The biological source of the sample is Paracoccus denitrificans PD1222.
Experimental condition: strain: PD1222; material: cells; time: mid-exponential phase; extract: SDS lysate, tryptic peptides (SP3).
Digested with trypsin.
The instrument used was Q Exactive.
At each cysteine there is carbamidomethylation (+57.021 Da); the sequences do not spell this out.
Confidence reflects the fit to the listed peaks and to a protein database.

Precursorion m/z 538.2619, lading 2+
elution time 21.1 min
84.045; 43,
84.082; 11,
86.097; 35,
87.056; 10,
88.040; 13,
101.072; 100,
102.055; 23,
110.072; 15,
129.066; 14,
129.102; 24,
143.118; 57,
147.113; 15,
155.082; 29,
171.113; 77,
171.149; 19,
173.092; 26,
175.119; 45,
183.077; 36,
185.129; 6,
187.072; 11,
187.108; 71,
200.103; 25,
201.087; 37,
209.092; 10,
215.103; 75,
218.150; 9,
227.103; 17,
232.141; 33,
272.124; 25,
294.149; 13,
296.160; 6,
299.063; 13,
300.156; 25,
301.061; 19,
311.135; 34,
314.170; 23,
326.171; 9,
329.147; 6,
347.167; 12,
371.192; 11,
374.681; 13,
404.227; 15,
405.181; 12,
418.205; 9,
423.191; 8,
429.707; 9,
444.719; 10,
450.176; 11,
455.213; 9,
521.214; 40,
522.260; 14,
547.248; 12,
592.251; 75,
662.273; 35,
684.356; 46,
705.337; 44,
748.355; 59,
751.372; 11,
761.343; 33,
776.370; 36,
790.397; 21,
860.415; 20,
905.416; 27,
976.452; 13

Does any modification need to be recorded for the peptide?
None to report.

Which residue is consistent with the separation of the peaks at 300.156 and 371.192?
gap=71.036; residue=alanine (A); residue mass=71.037

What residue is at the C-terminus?
Arginine (R)

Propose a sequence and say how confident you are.
VAEALAACDR - firm

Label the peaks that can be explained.
mz,ion
84.045,immonium E-H2O
86.097,immonium L/I
88.040,immonium D
102.055,immonium E
143.118,a2
171.113,b2
175.119,y1
272.124,internal-AEA
296.160,internal-EAL-H2O
300.156,b3
314.170,internal-EAL
371.192,b4
450.176,y3
521.214,y4
592.251,y5
705.337,y6
776.370,y7
905.416,y8
976.452,y9
Likely also present: EAQPEVEM[+15.9949]K, charge 2, m/z 538.75; its peaks: y1 147.113, b2 201.087, y2 294.149, b3 329.147, y3 423.191, y4 522.260, y6 748.355